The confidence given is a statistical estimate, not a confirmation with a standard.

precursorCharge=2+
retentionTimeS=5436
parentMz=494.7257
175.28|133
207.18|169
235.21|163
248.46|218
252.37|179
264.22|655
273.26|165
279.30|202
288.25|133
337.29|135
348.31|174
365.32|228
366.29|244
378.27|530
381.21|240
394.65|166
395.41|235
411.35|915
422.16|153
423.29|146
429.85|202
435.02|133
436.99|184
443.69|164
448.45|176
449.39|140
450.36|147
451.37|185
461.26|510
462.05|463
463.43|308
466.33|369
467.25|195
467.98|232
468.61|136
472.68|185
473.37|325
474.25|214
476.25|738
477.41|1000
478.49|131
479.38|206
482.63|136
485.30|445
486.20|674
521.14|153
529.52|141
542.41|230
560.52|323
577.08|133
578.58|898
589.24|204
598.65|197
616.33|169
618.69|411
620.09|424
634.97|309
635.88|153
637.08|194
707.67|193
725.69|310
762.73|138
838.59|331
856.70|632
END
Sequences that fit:
1) TEFLSFMN (85%)
PTMs: none | Precursor error: -0.3 ppm | Share of listed intensity explained: 29% | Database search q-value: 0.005 | Protein: Protein S100-A11 (S100A11, P31949) | Precursor neutral mass: 987.437 Da | Order taken from the database: T1-F3, L4-S5
What each peak is:
- 264.22: y2
- 378.27: b3
- 411.35: y3
- 486.20: prec-H2O++
- 560.52: b5-H2O
- 578.58: b5
- 725.69: b6
- 838.59: b7-H2O
- 856.70: b7

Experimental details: Sample from Homo sapiens. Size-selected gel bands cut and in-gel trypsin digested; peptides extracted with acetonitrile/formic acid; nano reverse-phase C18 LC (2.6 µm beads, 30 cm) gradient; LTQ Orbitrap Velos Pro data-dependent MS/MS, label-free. Sample conditions: material: neurons. Digestion protease: trypsin. Spectra from LTQ Orbitrap Velos, fragmentation method CID. Low-resolution MS/MS; allow 0.5 m/z on fragment masses.